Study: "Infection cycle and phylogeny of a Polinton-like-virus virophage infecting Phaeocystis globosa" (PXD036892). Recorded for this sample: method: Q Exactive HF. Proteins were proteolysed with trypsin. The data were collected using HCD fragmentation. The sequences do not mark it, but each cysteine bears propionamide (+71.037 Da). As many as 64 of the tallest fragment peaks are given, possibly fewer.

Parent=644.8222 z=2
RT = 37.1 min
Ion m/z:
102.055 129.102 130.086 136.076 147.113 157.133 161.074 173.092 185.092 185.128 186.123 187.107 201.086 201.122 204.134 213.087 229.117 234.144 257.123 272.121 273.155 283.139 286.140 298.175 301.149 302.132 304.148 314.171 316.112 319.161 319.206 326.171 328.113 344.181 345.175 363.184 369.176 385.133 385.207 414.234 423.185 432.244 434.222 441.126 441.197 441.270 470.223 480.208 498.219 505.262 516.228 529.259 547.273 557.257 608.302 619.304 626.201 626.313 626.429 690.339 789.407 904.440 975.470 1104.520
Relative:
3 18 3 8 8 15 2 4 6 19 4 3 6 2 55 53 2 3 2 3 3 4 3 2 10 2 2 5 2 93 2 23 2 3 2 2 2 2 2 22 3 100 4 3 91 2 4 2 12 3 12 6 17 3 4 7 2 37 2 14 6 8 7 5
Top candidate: LAEADVANAAESK
Reliability: 99%
Lower-ranked matches: nothing close
PTMs: none | Explained intensity: 19% | Cleavages seen: 11 of 12 | Protein: Sugar phosphate transporter domain-containing protein (PANT1444_LOCUS9599, A0A7S0HH79) | Precursor neutral mass: 1287.630 Da | Order not fixed by the main ion series: L1-A2
Labelled peaks:
| m/z | ion |
|---|---|
| 147.113 | y1 |
| 234.144 | y2 |
| 363.184 | y3 |
| 434.222 | y4 |
| 505.262 | y5 |
| 619.304 | y6 |
| 690.339 | y7 |
| 789.407 | y8 |
| 904.440 | y9 |
| 975.470 | y10 |
| 1104.520 | y11 |
| 185.128 | b2 |
| 314.171 | b3 |
| 385.207 | b4 |
| 129.102 | y1-H2O |
| 130.086 | y1-NH3 |
| 345.175 | y3-H2O |
| 301.149 | y6-H2O 2+ |
| 157.133 | a2 |
| 102.055 | imm(E) |